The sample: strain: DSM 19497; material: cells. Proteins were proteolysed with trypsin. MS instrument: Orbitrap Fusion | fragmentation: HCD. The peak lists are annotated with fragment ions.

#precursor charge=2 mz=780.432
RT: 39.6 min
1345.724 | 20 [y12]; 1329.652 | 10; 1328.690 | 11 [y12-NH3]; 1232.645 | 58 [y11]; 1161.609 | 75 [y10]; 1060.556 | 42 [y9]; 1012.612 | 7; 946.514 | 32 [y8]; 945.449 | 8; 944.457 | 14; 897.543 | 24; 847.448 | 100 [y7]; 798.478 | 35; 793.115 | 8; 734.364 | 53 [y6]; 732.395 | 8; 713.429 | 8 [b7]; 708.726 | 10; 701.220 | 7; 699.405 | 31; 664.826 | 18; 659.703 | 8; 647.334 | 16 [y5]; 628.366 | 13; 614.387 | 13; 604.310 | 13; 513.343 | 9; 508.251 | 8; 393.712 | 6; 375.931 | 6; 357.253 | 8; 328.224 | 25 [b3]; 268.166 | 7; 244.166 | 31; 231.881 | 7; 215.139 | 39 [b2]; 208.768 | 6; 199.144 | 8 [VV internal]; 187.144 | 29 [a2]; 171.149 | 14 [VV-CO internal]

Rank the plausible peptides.
#1 TLLATNVLSC(+57.02)VVNR (0.99)

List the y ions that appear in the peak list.
y5, y6, y7, y8, y9, y10, y11 and y12.